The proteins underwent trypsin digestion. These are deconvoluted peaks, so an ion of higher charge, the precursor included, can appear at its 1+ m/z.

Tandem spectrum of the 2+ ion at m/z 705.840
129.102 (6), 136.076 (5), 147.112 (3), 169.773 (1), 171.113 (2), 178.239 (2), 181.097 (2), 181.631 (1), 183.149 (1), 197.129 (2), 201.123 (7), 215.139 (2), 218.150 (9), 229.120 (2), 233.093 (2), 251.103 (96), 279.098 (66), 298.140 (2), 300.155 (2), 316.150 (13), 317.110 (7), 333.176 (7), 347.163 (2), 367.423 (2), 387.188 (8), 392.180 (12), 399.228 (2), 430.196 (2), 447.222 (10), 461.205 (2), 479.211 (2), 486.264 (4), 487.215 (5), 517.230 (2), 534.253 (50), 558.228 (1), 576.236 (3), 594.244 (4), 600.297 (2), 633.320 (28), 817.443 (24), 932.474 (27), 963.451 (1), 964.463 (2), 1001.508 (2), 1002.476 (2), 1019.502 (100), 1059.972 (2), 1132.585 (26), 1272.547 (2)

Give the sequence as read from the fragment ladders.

At charge 2+, a precursor m/z of 705.840 gives a neutral mass of 1409.665 Da.

With water plus a proton (19.018) as the starting point, the y ladder from the C-terminus reads:
y1 147.112: +128.094 = K
y2 218.150: +71.038 = A
y3 333.176: +115.026 = D
y4 447.222: +114.046 = N
y5 534.253: +87.031 = S
y6 633.320: +99.067 = V
y8 817.443: +184.123 = a gap that could be A + L/I
y9 932.474: +115.031 = D
y10 1019.502: +87.028 = S
y11 1132.585: +113.083 = L/I
What remains between the final y ion and the whole peptide (MH+)? 278.09 = a gap that could be D + Y, or M + M(+15.99)

b ladder, read from the N-terminal end, beginning with a proton (1.007):
b2 279.098: +278.091 = a gap that could be D + Y, or F + M, or M + M(+15.99)
b3 392.180: +113.082 = L/I
b4 479.211: +87.031 = S
b5 594.244: +115.033 = D
b ion 964.463: +370.219 = an unresolved gap

What the steps support is [278.091]LSD[184.123]VSNDAK; they leave the rest open. Leu and Ile weigh the same, so both are written L.

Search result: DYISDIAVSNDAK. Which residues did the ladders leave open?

278.091 Da is DY, whose residues add up to 278.090.
184.123 Da is IA, whose residues add up to 184.121.
The peptide's calculated mass is 1409.667 Da.

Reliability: secure
Ions assigned:
y1-18 129.102
immonium Y 136.076
y1 147.112
internal AV 171.113
y2-17 201.123
y2 218.150
internal DI 229.120
a2 251.103
b2 279.098
internal DIA 300.155
y3-17 316.150
internal SND 317.110
y3 333.176
internal SDIA 387.188
b3 392.180
y4-17 430.196
y4 447.222
b4-18 461.205
b4 479.211
y5-17 517.230
y5 534.253
b5-18 576.236
b5 594.244
y6 633.320
y8 817.443
y9 932.474
b9 964.463
y10-17 1002.476
y10 1019.502
y11 1132.585